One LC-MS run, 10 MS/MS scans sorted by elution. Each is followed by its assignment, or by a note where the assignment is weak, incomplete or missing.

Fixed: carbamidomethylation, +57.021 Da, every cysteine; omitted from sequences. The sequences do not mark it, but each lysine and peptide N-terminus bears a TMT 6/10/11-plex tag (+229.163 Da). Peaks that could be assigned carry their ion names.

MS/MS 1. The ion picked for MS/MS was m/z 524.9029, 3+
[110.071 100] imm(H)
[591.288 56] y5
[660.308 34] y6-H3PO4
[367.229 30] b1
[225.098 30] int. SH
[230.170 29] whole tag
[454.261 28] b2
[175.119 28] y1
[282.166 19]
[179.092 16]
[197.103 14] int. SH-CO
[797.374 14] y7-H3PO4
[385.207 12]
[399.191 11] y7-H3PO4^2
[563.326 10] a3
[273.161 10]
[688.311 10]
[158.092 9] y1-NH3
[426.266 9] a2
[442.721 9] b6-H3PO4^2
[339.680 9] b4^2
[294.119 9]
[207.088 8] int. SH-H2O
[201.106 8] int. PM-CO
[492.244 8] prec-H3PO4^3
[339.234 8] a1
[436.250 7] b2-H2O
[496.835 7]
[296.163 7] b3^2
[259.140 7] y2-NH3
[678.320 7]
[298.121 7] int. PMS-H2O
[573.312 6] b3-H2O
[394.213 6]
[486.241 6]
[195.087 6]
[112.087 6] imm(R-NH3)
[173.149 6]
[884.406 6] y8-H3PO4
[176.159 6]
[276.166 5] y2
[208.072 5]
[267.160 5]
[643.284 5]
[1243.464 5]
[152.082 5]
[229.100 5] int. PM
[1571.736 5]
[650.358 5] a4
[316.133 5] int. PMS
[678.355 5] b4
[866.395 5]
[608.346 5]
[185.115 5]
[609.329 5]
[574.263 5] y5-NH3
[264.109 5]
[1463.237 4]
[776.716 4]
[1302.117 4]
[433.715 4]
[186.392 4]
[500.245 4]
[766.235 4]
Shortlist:
- HSHSHS(ph)PMSTR 0.99
Monoisotopic mass: 1571.6867 Da; Intensity explained: 72%; Neutral mass: 1571.687 Da

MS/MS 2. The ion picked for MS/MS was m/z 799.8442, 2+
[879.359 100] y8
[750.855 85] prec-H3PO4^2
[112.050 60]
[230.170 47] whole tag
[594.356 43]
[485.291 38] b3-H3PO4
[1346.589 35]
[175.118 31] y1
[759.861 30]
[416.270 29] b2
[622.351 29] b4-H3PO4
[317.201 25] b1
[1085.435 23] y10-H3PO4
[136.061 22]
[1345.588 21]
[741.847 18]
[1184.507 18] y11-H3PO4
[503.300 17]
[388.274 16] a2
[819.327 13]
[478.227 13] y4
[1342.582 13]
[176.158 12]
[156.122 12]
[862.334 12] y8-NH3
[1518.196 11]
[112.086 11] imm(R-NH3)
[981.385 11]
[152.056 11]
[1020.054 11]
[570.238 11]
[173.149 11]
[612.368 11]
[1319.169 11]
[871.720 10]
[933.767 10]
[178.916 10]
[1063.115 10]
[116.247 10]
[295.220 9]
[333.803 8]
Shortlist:
- SVS(ph)HPGSCSSER 0.99
Monoisotopic mass: 1597.6759 Da; Intensity explained: 51%; Neutral mass: 1597.674 Da

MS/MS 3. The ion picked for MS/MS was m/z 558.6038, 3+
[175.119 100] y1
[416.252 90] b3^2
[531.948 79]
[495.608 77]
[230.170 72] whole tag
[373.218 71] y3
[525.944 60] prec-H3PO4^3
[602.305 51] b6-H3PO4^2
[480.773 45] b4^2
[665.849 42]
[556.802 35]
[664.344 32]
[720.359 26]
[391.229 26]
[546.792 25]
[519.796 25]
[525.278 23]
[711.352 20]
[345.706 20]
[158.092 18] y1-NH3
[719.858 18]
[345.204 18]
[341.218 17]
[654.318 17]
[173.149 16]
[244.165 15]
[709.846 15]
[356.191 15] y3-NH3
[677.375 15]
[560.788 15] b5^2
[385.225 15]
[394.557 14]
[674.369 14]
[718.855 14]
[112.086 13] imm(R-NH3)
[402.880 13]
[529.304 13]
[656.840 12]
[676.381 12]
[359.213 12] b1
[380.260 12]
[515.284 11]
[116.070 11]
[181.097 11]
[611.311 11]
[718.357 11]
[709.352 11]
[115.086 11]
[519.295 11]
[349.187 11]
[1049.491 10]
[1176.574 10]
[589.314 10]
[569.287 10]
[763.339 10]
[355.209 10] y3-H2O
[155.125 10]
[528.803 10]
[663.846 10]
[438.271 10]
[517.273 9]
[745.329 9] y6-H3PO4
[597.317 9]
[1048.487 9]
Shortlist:
- EKDECT(ph)PTR 0.99
Monoisotopic mass: 1672.7897 Da; Intensity explained: 39%; Neutral mass: 1672.790 Da

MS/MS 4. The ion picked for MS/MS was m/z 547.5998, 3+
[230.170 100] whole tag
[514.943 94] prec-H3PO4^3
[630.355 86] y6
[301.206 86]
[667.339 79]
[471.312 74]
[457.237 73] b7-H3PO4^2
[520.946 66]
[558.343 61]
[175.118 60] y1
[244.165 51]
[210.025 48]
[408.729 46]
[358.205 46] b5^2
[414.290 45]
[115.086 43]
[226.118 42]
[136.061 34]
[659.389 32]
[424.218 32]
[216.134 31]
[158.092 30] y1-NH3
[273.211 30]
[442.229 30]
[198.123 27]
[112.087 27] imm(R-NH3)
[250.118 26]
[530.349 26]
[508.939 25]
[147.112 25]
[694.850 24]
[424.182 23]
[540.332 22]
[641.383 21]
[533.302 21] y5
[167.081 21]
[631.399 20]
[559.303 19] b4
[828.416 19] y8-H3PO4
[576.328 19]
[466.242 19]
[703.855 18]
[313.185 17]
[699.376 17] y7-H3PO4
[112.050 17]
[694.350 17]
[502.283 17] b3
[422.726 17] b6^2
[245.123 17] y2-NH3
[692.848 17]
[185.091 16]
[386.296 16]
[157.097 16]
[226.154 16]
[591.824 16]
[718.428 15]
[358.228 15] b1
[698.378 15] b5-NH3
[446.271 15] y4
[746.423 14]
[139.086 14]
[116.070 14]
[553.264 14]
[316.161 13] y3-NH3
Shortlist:
- QGSGRES(ph)PSLASR 0.90
Monoisotopic mass: 1639.7882 Da; Intensity explained: 34%; Neutral mass: 1639.778 Da

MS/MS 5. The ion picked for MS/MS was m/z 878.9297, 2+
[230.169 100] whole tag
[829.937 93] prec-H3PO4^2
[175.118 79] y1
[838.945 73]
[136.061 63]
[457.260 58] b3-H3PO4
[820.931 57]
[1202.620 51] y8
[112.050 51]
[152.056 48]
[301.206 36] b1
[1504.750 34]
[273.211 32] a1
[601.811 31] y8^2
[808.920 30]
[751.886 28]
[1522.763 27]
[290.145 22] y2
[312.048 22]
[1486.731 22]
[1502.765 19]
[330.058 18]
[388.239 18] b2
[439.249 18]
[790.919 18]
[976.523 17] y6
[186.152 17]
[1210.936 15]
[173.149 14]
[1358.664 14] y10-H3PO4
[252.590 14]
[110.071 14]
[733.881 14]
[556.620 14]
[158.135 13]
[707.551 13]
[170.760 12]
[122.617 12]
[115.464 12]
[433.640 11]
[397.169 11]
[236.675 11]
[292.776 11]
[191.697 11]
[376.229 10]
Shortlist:
- ASS(ph)PEKAEEDR 0.99
Monoisotopic mass: 1755.8446 Da; Intensity explained: 42%; Neutral mass: 1755.845 Da

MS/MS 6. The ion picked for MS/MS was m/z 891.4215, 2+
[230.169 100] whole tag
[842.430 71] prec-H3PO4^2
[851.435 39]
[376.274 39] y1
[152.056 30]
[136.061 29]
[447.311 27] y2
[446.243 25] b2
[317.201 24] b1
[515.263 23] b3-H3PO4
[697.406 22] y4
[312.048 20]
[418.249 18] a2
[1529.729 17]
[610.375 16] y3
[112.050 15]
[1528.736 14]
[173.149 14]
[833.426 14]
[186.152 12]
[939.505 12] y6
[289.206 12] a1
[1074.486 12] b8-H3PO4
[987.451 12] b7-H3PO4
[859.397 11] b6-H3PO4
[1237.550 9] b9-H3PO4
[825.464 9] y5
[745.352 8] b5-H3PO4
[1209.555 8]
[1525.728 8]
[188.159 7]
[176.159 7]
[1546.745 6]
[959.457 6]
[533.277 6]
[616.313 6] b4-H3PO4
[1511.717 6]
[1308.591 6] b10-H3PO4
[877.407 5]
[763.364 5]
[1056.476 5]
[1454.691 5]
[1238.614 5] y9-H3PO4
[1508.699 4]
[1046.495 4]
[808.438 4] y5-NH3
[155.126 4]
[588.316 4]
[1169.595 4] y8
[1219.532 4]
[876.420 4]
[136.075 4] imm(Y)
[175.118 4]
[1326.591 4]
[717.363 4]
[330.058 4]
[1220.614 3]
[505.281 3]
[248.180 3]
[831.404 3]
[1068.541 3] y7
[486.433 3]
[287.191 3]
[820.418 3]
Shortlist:
- SES(ph)TENQSYAK 0.75
- SEST(ph)ENQSYAK 0.25
Neutral mass: 1780.828 Da

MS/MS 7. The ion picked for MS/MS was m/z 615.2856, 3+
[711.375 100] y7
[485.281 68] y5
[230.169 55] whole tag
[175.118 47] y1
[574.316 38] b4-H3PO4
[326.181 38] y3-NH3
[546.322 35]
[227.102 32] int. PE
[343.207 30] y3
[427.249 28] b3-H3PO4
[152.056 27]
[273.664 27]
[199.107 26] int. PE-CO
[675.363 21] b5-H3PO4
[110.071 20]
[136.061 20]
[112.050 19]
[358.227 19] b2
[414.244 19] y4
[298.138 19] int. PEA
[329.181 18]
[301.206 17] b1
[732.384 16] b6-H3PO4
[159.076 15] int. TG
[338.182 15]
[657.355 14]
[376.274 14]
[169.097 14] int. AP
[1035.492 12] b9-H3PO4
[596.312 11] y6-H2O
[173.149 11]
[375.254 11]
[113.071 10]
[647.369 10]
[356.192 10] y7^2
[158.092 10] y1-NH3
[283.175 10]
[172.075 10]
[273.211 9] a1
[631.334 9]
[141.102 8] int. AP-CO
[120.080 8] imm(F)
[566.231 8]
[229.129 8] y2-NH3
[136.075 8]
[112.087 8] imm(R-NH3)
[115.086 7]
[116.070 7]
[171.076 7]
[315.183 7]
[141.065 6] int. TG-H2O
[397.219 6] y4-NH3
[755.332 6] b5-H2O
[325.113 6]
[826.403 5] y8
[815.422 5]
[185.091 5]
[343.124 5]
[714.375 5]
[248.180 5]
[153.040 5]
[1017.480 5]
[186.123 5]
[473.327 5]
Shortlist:
- AGS(ph)FTGTSDPEAAPAR 0.98
Monoisotopic mass: 1842.8352 Da; Intensity explained: 66%; Neutral mass: 1842.835 Da

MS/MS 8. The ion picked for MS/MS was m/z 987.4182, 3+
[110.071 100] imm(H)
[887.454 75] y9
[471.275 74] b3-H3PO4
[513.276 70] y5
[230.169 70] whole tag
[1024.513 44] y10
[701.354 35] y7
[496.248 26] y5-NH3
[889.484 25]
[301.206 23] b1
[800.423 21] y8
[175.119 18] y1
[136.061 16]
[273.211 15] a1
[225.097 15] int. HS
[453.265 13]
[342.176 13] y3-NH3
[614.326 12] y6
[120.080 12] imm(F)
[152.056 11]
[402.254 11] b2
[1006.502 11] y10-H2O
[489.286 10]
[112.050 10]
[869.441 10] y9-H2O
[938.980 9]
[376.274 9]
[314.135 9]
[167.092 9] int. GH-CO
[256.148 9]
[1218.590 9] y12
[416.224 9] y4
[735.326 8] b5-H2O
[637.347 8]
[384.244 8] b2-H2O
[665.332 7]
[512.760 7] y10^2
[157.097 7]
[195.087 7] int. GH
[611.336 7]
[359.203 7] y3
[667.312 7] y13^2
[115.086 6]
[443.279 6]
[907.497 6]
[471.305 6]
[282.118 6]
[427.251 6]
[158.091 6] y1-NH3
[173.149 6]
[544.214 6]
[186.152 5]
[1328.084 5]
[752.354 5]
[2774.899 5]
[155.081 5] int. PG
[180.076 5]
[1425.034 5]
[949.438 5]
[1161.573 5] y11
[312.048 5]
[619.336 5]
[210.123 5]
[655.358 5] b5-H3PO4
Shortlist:
- ATS(ph)PSS(ph)SVSGDFDDGHHSVSTPGPSR 0.25
- ATS(ph)PSSS(ph)VSGDFDDGHHSVSTPGPSR 0.20
- ATSPS(ph)S(ph)SVSGDFDDGHHSVSTPGPSR 0.15
- ATSPS(ph)SS(ph)VSGDFDDGHHSVSTPGPSR 0.10
- anything else 0.30
Neutral mass: 2959.233 Da

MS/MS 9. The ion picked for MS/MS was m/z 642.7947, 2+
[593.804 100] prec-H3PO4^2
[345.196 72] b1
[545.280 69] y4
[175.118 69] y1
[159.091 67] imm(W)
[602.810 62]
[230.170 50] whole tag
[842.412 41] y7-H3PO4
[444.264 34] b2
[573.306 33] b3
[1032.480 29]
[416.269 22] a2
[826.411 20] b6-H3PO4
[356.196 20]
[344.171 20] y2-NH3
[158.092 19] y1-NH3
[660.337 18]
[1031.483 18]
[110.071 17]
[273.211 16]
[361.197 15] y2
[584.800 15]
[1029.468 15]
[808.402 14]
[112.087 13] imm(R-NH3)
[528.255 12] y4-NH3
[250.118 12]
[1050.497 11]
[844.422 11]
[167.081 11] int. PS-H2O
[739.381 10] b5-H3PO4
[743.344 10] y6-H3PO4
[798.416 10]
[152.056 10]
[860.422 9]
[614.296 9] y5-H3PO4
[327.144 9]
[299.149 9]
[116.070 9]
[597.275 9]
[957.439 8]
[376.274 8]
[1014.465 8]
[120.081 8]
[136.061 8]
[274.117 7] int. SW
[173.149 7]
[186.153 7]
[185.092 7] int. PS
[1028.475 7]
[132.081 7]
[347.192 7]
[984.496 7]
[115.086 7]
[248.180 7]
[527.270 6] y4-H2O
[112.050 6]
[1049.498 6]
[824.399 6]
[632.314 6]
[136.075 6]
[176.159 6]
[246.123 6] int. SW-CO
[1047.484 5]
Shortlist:
- DVES(ph)PSWR 0.95
- DVESPS(ph)WR 0.05
Monoisotopic mass: 1283.5750 Da; Intensity explained: 61%; Neutral mass: 1283.575 Da

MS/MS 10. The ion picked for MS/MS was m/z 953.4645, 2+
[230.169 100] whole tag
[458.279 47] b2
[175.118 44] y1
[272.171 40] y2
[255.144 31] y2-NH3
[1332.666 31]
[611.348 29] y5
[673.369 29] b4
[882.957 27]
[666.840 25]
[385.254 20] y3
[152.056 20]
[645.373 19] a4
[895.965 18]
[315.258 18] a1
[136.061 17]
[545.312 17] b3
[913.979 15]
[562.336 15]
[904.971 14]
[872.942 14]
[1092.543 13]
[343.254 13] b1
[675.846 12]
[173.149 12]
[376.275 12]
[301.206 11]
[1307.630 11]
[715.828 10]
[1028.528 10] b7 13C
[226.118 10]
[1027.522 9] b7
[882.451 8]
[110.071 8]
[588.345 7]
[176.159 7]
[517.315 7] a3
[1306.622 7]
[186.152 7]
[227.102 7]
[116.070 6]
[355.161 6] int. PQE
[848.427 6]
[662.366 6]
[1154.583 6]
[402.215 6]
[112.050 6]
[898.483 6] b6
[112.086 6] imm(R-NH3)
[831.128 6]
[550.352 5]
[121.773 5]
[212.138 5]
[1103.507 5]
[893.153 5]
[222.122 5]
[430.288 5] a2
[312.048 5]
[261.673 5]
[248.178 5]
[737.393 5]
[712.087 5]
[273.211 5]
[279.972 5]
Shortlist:
- LDSQPQETS(ph)PELPR 0.85
- LDSQPQET(ph)SPELPR 0.15
Monoisotopic mass: 1904.9084 Da; Intensity explained: 50%; Neutral mass: 1904.914 Da

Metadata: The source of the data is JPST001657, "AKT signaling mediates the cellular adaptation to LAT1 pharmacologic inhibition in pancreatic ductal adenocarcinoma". The sample under study is from Homo sapiens. Digest: trypsin. The mass spectrometer was Q Exactive.